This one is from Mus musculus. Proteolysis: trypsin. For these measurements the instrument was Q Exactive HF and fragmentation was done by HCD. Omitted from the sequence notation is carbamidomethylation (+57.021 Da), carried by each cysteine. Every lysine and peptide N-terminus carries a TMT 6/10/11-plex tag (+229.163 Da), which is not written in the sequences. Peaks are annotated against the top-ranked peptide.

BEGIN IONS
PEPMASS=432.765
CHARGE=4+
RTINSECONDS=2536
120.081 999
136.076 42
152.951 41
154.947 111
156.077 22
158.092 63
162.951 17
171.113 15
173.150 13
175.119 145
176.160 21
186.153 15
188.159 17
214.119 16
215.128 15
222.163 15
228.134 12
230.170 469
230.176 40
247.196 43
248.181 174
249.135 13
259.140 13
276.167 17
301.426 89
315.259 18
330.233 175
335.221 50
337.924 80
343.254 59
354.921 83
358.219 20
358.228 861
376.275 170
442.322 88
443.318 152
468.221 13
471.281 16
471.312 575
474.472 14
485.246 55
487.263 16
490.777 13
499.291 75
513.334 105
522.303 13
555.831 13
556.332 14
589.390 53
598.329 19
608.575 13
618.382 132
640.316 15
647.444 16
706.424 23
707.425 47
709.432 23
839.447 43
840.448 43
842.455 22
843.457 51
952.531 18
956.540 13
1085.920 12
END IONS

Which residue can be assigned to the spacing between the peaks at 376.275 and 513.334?
Here the gap is 137.059, a match for histidine (H) with its residue mass of 137.059.

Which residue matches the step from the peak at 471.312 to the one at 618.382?
The gap comes to 147.070. The residue that fits is phenylalanine (F), residue mass 147.068.

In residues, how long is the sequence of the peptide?
11 residues long.

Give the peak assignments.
[(376.275, "y1"), (513.334, "y2"), (335.221, "y3++"), (499.291, "y7++"), (555.831, "y8++"), (358.228, "b1"), (471.312, "b2"), (618.382, "b3"), (490.777, "y7-NH3++"), (330.233, "a1"), (443.318, "a2"), (171.113, "LG internal"), (214.119, "GGV internal"), (228.134, "LGG internal"), (120.081, "imm(F)"), (230.170, "intact tag"), (556.332, "y8++ isotope")]

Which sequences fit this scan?
QIFLGGVDRHK
P(correct): 99%
Other candidates: none close

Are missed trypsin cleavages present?
Cleavage did not occur after R9; the total is 1.

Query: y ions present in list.
y1, y2, y3, y7 and y8.